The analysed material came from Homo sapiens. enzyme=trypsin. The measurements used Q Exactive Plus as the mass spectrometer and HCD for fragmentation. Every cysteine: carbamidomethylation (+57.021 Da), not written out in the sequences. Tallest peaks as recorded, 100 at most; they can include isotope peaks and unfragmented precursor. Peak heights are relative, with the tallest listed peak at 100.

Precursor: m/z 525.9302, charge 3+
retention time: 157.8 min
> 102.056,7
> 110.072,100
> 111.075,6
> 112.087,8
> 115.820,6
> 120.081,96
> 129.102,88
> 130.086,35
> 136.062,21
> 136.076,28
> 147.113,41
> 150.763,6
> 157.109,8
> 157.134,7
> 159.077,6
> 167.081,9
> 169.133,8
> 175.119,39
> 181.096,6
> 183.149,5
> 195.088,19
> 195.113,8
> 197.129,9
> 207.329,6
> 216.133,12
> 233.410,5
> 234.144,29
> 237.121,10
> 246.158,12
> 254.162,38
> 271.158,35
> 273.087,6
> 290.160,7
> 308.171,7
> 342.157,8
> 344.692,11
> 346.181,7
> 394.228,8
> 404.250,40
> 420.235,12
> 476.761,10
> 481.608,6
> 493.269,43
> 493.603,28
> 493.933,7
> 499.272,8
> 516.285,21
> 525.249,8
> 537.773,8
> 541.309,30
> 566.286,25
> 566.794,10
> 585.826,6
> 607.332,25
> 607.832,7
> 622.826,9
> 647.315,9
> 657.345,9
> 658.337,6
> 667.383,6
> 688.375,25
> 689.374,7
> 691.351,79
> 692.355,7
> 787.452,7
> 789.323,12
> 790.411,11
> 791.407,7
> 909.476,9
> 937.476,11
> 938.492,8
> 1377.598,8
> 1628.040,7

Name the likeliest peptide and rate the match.
RPPS[+79.9663]VGDVFHGISK
Est. probability: 99%

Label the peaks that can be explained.
imm. H 110.072; imm. H+i 111.075; imm. R-NH3 112.087; imm. F 120.081; y1-H2O 129.102; y1-NH3 130.086; y1 147.113; int. HG 195.088; int. PP 195.113; y2-H2O 216.133; y2 234.144; b2 254.162; y5²⁺ 271.158; int. HGI 308.171; int. FHG 342.157; y6²⁺ 344.692; b7-H3PO4²⁺ 346.181; y7²⁺ 394.228; y4 404.250; b4-H3PO4 420.235; prec-H3PO4³⁺ 493.269; prec-H3PO4³⁺+i 493.603; prec-H3PO4³⁺+2i 493.933; b10-H3PO4²⁺ 537.773; y5 541.309; b11-H3PO4²⁺ 566.286; b12-H3PO4²⁺ 622.826; y6 688.375; y6+i 689.374; b7-H3PO4 691.351; b7-H3PO4+i 692.355; y7 787.452; b7 789.323; b8-H3PO4 790.411

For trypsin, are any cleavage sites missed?
None.

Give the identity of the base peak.
The signal at m/z 110.072 corresponds to imm. H, namely the immonium ion of histidine.